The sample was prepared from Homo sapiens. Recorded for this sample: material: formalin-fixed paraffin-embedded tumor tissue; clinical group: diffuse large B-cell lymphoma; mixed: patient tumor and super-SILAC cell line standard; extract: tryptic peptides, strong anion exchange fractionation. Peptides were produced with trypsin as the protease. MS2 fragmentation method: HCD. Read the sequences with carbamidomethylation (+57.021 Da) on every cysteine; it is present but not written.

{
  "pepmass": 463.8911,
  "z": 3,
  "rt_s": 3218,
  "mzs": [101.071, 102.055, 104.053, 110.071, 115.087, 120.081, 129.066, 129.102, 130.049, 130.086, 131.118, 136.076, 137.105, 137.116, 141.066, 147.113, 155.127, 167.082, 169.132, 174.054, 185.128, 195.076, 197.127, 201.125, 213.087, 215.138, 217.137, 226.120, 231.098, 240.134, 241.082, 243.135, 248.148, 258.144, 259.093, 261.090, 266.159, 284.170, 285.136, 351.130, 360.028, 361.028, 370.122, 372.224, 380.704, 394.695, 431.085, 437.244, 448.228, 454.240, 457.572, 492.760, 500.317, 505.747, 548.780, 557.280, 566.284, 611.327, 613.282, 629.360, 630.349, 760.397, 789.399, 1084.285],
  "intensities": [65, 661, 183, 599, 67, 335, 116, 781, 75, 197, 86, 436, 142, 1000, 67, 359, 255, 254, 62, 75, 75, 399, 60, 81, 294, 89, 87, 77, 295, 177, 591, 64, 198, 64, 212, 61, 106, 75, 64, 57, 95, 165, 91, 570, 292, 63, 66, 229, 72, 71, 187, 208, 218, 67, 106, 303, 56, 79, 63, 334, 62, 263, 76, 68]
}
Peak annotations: 147.113 (y1), 372.224 (y3), 500.317 (y4), 629.360 (y5), 760.397 (y6), 380.704 (y6(2+)), 437.244 (y7(2+)), 566.284 (y9(2+)), 259.093 (b2), 129.102 (y1-H2O), 130.086 (y1-NH3), 258.144 (y2-NH3), 492.760 (y8-H2O(2+)), 557.280 (y9-H2O(2+)), 241.082 (b2-H2O), 370.122 (b3-H2O), 613.282 (b10-H2O(2+)), 102.055 (a1), 231.098 (a2), 215.138 (int EL-CO), 226.120 (int PQ), 243.135 (int EL), 261.090 (int ME), 101.071 (Imm-Q), 104.053 (Imm-M)
Rank 1: EEEELMEKPQK
P(correct): 0.99
Elemental formula: C58H96N14O23S | Monoisotopic mass: 1388.6493 Da | Precursor error: +1.5 ppm | Protein match: Protein Red (IK, Q13123) | Protein positions: 184-194 | Species: Homo sapiens | Observed mass: 1388.651 Da | Residues whose order the peaks leave open: P9-Q10